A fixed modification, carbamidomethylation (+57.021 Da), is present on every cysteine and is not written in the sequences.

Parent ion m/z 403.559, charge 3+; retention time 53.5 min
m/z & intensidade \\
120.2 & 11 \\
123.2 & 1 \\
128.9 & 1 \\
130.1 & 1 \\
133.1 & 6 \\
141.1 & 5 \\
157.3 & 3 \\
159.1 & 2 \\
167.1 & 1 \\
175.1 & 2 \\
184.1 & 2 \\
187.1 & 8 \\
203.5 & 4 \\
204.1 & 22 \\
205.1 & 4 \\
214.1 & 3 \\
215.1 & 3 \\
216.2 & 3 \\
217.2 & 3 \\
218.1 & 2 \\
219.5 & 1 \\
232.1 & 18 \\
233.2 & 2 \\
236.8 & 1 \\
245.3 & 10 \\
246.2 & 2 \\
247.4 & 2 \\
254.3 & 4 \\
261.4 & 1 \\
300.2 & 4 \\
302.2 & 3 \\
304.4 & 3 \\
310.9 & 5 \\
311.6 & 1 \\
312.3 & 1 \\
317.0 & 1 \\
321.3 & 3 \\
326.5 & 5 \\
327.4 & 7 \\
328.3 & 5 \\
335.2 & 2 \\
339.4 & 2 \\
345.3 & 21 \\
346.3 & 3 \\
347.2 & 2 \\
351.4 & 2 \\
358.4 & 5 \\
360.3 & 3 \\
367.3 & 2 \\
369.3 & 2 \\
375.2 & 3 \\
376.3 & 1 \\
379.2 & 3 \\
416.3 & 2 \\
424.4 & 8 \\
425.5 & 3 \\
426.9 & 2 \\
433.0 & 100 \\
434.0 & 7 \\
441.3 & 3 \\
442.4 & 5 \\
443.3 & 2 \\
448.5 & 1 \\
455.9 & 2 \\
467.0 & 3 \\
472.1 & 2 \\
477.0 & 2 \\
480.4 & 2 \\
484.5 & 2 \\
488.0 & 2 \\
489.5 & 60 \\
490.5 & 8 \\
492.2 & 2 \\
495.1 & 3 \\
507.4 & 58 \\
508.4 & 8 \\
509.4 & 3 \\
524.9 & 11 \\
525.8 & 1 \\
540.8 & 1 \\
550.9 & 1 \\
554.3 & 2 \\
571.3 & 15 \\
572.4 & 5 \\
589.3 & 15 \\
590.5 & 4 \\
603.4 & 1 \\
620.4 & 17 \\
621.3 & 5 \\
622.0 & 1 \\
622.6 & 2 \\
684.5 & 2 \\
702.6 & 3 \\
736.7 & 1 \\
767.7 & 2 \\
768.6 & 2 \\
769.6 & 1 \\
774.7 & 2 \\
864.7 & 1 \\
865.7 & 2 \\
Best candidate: CALPFIFRGK, high
PTMs: only the fixed ones | Theoretical neutral mass: 1207.6536 Da | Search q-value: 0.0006
Ions assigned: immonium F 120.2, a1 133.1, y2-NH3 187.1, y2 or a2 204.1, b2-H2O 214.1, b2 232.1, y5++ 310.9, b3 345.3, y3 360.3, y7++ 433.0, y8++ 489.5, y4 507.4, y4 isotope 508.4, y9++ 524.9, b5-H2O 571.3, b5-H2O isotope 572.4, b5 589.3, y5 620.4, y5 isotope 621.3

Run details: Source species: Sus scrofa domesticus. Recorded for this sample: strain: Pietrain; material: ejaculated spermatozoa; health: mature fertile; fraction: gel band 18; extract: SDS extraction, SDS-PAGE in-gel tryptic digest. Cleavage enzyme: trypsin. Instrument: LTQ Orbitrap Velos (fragmentation by CID). Fragment m/z values are accurate only to about 0.5.